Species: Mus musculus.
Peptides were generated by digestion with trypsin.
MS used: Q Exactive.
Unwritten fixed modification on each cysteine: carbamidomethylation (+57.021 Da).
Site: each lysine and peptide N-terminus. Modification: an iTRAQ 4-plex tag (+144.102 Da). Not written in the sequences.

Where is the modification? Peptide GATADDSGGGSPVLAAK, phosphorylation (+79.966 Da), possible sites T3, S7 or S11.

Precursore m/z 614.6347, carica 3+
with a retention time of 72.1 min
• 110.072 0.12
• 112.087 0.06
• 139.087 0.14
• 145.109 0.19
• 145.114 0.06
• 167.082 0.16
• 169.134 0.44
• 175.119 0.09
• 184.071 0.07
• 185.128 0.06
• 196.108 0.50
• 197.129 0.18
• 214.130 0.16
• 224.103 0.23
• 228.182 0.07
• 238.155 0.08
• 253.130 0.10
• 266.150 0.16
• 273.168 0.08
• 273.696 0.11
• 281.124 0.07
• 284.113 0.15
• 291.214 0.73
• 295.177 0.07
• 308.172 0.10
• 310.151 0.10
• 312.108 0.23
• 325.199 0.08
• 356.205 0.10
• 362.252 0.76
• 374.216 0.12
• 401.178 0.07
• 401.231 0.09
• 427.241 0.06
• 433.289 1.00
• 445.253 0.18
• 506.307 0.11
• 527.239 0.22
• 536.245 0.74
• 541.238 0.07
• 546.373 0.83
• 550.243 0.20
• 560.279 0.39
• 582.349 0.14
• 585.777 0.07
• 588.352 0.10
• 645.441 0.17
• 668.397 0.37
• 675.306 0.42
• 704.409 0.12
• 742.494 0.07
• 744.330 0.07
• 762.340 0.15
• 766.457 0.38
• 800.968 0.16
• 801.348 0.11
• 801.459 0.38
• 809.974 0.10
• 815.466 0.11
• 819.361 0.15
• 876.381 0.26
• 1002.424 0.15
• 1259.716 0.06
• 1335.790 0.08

The residue carrying it is S11: GATADDSGGGS(ph)PVLAAK. S11 accounts for b7 at 762.340, b8 at 819.361 and b9 at 876.381, which S7 cannot do. The fragment evidence, b5 at 560.279, b6 at 675.306 and b9 at 876.381, agrees with S11 but not with T3.

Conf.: 99%
Fragment annotation: y1 291.214; y2 362.252; y3 433.289; y4 546.373; y5 645.441; y6 742.494; b2 273.168; b3 374.216; b4 445.253; b5 560.279; b6 675.306; b7 762.340; b8 819.361; b9 876.381; b3-18 356.205; b4-18 427.241; b7-18 744.330; b8-18 801.348; b11-98 1002.424; int PV-28 169.134; int LA 185.128; int PV 197.129; whole tag 145.109